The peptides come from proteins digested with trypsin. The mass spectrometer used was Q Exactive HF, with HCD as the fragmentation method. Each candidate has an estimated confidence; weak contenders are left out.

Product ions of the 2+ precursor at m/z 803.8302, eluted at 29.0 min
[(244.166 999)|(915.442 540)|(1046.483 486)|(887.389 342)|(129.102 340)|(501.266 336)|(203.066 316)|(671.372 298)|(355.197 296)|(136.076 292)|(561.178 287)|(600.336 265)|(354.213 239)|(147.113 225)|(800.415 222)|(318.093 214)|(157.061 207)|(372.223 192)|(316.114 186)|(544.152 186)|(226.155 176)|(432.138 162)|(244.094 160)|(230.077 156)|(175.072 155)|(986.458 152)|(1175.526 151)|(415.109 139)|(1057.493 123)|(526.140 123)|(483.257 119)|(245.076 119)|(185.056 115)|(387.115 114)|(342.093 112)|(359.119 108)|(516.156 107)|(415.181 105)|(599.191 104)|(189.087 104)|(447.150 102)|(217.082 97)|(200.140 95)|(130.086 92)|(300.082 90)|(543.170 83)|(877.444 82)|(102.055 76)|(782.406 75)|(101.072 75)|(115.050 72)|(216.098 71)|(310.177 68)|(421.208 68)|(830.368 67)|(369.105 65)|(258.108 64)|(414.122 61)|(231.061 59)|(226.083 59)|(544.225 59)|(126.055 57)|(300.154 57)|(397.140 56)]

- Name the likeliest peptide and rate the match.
  SDDNEMDEAVEQPK
Certainty: confident
Close rivals: -

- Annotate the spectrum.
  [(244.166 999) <y2>|(915.442 540) <y8>|(1046.483 486) <y9>|(887.389 342) <?>|(129.102 340) <y1-H2O>|(501.266 336) <y4>|(203.066 316) <b2>|(671.372 298) <y6>|(355.197 296) <y3-NH3>|(136.076 292) <?>|(561.178 287) <b5>|(600.336 265) <y5>|(354.213 239) <y3-H2O>|(147.113 225) <y1>|(800.415 222) <y7>|(318.093 214) <b3>|(157.061 207) <?>|(372.223 192) <y3>|(316.114 186) <int. DEA>|(544.152 186) <b5-NH3>|(226.155 176) <y2-H2O>|(432.138 162) <b4>|(244.094 160) <int. NE>|(230.077 156) <int. DN>|(175.072 155) <a2>|(986.458 152) <?>|(1175.526 151) <y10>|(415.109 139) <b4-NH3>|(1057.493 123) <?>|(526.140 123) <?>|(483.257 119) <y4-H2O>|(245.076 119) <int. DE>|(185.056 115) <b2-H2O>|(387.115 114) <?>|(342.093 112) <?>|(359.119 108) <int. DNE>|(516.156 107) <?>|(415.181 105) <int. DEAV>|(599.191 104) <?>|(189.087 104) <?>|(447.150 102) <?>|(217.082 97) <int. DE-CO>|(200.140 95) <?>|(130.086 92) <y1-NH3>|(300.082 90) <b3-H2O>|(543.170 83) <b5-H2O>|(877.444 82) <?>|(102.055 76) <Imm-E>|(782.406 75) <y7-H2O>|(101.072 75) <Imm-Q>|(115.050 72) <?>|(216.098 71) <int. NE-CO>|(310.177 68) <?>|(421.208 68) <?>|(830.368 67) <?>|(369.105 65) <?>|(258.108 64) <int. EQ>|(414.122 61) <b4-H2O>|(231.061 59) <int. DD>|(226.083 59) <int. NE-H2O>|(544.225 59) <?>|(126.055 57) <?>|(300.154 57) <int. EAV>|(397.140 56) <?>]
Looks chimeric with: YGNNTAVGGGYDQYK, 2+, precursor 803.86. Ions: y2 310.18, y7 830.37, y8 887.39, y9 986.46, y10 1057.49